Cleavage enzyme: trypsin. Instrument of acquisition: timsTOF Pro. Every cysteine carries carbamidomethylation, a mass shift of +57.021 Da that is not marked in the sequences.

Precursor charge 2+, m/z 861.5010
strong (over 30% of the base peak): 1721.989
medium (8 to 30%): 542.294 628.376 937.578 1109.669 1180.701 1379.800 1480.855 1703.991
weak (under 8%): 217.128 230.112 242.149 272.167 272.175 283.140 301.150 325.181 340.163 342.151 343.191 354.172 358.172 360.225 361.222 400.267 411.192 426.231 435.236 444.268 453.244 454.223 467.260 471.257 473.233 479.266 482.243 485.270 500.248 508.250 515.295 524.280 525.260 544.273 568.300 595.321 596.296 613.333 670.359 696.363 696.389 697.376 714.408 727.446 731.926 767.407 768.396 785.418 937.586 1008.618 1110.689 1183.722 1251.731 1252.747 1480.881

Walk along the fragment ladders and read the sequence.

The precursor, m/z 861.5010 with charge state 2+, has neutral mass 1720.987 Da.

y series (read from the C-terminus; start 19.018, water plus a proton):
y2 272.175: +253.157 = a gap (could be P + R, in either order)
y3 400.267: +128.092 = K
y4 515.295: +115.028 = D
y5 628.376: +113.081 = L/I
y6 727.446: +99.070 = V
y8 937.586: +210.140 = a gap (could be L/I + P, in either order)
y9 1008.618: +71.032 = A
y10 1109.669: +101.051 = T
y11 1180.701: +71.032 = A
y12 1251.731: +71.030 = A
y13 1379.800: +128.069 = Q
y14 1480.855: +101.055 = T
Subtracting the last y ion from MH+: 241.14 = a gap (could be L/I + Q, in either order)

b series read N-terminus first; origin at a proton (1.007):
b2 242.149: +241.142 = a gap (could be L/I + Q, in either order)
b3 343.191: +101.042 = T
b4 471.257: +128.066 = Q
b5 542.294: +71.037 = A
b6 613.333: +71.039 = A
b8 785.418: +172.085 = a gap (could be A + T, in either order)

Combined: <gap 241.142>TQAATA<gap 210.140>VLDK<gap 253.157>. These steps give only the mass of each gap. L is written for L/I.

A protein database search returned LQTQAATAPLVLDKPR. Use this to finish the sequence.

241.142: LQ, 241.143 by calculation
210.140: PL, 210.137 by calculation
253.157: PR, 253.154 by calculation
The whole peptide comes to 1720.984 Da, against 1720.987 measured.

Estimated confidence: firm, 99%
Fragment annotation: 272.175 = y2 | 400.267 = y3 | 515.295 = y4 | 628.376 = y5 | 727.446 = y6 | 937.586 = y8 | 1008.618 = y9 | 1109.669 = y10 | 1180.701 = y11 | 1251.731 = y12 | 1379.800 = y13 | 1480.855 = y14 | 242.149 = b2 | 343.191 = b3 | 471.257 = b4 | 542.294 = b5 | 613.333 = b6 | 785.418 = b8 | 731.926 = y14-H2O^2+ | 325.181 = b3-H2O | 453.244 = b4-H2O | 454.223 = b4-NH3 | 524.280 = b5-H2O | 525.260 = b5-NH3 | 595.321 = b6-H2O | 596.296 = b6-NH3 | 696.363 = b7-H2O | 767.407 = b8-H2O | 768.396 = b8-NH3 | 1721.989 = parent | 230.112 = int QT | 283.140 = int TQA-H2O | 301.150 = int TQA | 340.163 = int QTQ-H2O | 358.172 = int QTQ